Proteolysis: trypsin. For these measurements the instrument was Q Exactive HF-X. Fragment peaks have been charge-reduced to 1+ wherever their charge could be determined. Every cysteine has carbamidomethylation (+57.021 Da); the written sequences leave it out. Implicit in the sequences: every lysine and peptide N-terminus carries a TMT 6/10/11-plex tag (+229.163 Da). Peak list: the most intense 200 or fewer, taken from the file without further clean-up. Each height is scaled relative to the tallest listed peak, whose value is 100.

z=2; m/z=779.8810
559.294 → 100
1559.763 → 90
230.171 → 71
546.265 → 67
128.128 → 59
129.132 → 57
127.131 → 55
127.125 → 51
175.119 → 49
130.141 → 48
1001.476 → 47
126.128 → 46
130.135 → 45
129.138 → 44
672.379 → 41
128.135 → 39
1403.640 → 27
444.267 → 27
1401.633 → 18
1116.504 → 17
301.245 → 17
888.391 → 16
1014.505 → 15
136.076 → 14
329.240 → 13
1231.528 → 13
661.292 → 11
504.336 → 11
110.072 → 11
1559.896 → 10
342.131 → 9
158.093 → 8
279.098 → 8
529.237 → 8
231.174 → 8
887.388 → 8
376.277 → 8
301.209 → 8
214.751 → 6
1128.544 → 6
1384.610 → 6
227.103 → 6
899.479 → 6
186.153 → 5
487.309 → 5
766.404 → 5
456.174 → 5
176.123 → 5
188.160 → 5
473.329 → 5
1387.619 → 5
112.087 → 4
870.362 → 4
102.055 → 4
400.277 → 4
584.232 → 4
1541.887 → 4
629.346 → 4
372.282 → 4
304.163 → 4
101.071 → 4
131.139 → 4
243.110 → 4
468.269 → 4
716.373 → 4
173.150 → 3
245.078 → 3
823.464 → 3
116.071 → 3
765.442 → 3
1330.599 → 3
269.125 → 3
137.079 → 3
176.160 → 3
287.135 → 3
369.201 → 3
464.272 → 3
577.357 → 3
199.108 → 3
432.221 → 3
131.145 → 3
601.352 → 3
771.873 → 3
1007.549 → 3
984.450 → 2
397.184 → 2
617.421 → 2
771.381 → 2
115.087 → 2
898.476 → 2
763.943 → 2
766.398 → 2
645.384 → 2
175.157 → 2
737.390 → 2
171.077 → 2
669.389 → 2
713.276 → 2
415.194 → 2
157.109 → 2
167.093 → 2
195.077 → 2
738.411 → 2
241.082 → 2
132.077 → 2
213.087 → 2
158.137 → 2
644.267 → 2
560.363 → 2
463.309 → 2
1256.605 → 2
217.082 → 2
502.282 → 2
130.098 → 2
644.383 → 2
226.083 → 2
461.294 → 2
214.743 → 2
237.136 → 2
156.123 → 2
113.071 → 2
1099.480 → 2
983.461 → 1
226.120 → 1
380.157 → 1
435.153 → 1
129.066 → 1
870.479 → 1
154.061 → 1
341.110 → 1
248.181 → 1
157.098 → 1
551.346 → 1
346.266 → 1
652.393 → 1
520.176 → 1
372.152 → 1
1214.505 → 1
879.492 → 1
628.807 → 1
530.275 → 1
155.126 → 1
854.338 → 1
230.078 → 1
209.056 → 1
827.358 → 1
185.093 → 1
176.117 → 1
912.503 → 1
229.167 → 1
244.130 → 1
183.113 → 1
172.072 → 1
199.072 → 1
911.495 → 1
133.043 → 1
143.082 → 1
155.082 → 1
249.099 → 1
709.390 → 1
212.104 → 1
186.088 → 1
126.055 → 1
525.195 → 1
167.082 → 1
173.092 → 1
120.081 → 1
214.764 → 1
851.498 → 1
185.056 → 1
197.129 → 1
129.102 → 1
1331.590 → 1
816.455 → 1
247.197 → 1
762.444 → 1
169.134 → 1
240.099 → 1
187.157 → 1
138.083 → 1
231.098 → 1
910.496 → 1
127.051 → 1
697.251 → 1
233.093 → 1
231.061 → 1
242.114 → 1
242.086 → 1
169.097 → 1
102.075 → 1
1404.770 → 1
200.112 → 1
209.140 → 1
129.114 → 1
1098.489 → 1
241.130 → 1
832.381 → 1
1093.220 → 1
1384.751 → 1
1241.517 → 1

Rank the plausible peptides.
{"VDDLPEDNQER": "99%"}

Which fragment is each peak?
b3 559.294 | cleaved tag 230.171 | y4 546.265 | reporter ion 128.128 | reporter ion 129.132 | reporter ion 127.131 | reporter ion 127.125 | y1 175.119 | reporter ion 130.141 | reporter ion 126.128 | reporter ion 130.135 | reporter ion 129.138 | b4 672.379 | reporter ion 128.135 | b2 444.267 | a1 301.245 | b1 329.240 | y5 661.292 | internal-PED 342.131 | y1-NH3 158.093 | y4-NH3 529.237 | cleaved tag+i 231.174 | y7 887.388 | internal-PEDN 456.174 | y1+i 176.123 | R-NH3 immonium 112.087 | y7-NH3 870.362 | E immonium 102.055 | internal-PEDNQ 584.232 | y2 304.163 | Q immonium 101.071 | reporter ion 131.139 | y2-NH3 287.135 | y3 432.221 | reporter ion 131.145 | b6 898.476 | internal-PEDNQE 713.276 | y3-NH3 415.194 | y1-H2O 157.109 | y5-NH3 644.267 | a4 644.383 | a6 870.479 | internal-NQE 372.152 | Q immonium+i 102.075 | R immonium 129.114